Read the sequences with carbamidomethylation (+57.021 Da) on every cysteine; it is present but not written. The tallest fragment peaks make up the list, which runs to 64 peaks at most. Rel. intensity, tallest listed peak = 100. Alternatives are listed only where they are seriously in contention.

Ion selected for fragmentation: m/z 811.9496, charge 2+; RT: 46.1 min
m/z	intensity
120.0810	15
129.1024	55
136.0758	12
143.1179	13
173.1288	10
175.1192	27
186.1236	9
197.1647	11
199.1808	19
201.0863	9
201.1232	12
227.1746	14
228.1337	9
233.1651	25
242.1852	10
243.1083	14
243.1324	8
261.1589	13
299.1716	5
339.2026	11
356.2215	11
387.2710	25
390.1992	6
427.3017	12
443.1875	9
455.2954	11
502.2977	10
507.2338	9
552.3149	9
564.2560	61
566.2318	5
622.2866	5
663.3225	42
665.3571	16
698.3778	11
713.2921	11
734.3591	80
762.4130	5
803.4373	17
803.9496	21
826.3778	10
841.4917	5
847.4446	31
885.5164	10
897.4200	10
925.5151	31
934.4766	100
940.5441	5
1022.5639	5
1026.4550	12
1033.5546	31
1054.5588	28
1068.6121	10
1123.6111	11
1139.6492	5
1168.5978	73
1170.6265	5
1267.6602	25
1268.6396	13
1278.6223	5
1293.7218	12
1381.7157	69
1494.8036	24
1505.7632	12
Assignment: KINVNEIFYDLVR
Conf.: almost certain
PTMs: none
Monoisotopic mass: 1621.8828 Da
Mass error: +1.1 ppm
Share of listed intensity explained: 36%
Ion assignments:
120.0810	15	F immonium
129.1024	55	?
136.0758	12	Y immonium
143.1179	13	?
173.1288	10	?
175.1192	27	y(1)
186.1236	9	?
197.1647	11	?
199.1808	19	?
201.0863	9	?
201.1232	12	?
227.1746	14	?
228.1337	9	?
233.1651	25	?
242.1852	10	b(2)
243.1083	14	?
243.1324	8	?
261.1589	13	?
299.1716	5	?
339.2026	11	b(3)-NH3
356.2215	11	?
387.2710	25	y(3)
390.1992	6	EIF internal
427.3017	12	a(4)
443.1875	9	?
455.2954	11	b(4)
502.2977	10	y(4)
507.2338	9	?
552.3149	9	b(5)-NH3
564.2560	61	?
566.2318	5	?
622.2866	5	?
663.3225	42	?
665.3571	16	y(5)
698.3778	11	b(6)
713.2921	11	?
734.3591	80	?
762.4130	5	?
803.4373	17	prec-NH3++
803.9496	21	?
826.3778	10	?
841.4917	5	?
847.4446	31	?
885.5164	10	?
897.4200	10	?
925.5151	31	y(7)
934.4766	100	?
940.5441	5	?
1022.5639	5	?
1026.4550	12	?
1033.5546	31	?
1054.5588	28	y(8)
1068.6121	10	?
1123.6111	11	?
1139.6492	5	?
1168.5978	73	y(9)
1170.6265	5	?
1267.6602	25	y(10)
1268.6396	13	?
1278.6223	5	?
1293.7218	12	?
1381.7157	69	y(11)
1494.8036	24	y(12)
1505.7632	12	?

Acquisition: The sample was obtained from Homo sapiens. Experimental condition: run type: fraction series; strain: MHCC97H; material: cells; health: hepatocellular carcinoma; method: Q Exactive, data-dependent LC-MS/MS; fraction: fraction 16. The spectra were recorded with HCD fragmentation.